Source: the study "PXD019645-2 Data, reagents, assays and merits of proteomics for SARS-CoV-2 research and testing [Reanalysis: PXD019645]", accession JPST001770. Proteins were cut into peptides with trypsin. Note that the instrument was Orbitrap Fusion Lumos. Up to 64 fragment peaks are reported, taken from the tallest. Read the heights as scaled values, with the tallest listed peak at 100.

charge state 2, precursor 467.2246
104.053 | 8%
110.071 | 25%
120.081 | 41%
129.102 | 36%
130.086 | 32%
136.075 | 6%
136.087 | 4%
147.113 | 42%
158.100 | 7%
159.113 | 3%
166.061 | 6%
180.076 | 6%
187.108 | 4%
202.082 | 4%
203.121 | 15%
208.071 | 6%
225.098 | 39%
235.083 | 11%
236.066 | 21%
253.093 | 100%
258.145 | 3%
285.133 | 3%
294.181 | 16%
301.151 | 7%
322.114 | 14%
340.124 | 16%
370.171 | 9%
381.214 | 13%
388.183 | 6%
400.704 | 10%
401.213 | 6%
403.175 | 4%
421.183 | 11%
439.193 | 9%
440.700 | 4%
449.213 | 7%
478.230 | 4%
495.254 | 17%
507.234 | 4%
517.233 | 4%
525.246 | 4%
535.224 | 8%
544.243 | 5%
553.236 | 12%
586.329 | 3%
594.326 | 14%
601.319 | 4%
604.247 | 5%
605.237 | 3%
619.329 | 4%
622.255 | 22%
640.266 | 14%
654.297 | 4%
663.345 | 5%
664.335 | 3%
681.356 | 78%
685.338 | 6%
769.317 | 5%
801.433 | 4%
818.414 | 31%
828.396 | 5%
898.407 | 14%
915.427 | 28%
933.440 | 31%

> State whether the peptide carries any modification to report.
No, nothing to report.

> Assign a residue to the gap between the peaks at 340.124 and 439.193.
It works out to 99.069, which fits valine (V) (residue mass 99.068).

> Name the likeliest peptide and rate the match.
{"DHSVNSFK": 0.99}

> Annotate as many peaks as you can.
imm. H = 110.071 | imm. F = 120.081 | y1-18 = 129.102 | y1-17 = 130.086 | y1 = 147.113 | internal SV-28 = 159.113 | internal SV = 187.108 | internal NS = 202.082 | a2 = 225.098 | b2-18 = 235.083 | b2 = 253.093 | y2 = 294.181 | internal SVN = 301.151 | b3-18 = 322.114 | b3 = 340.124 | y3 = 381.214 | internal SVNS = 388.183 | y7-18^2 = 400.704 | b4-18 = 421.183 | b4 = 439.193 | y4-17 = 478.230 | y4 = 495.254 | b5-18 = 535.224 | b5 = 553.236 | y5 = 594.326 | b6-18 = 622.255 | b6 = 640.266 | y6-18 = 663.345 | y6-17 = 664.335 | y6 = 681.356 | y7 = 818.414 | precursor = 933.440

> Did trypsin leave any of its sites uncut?
No, none.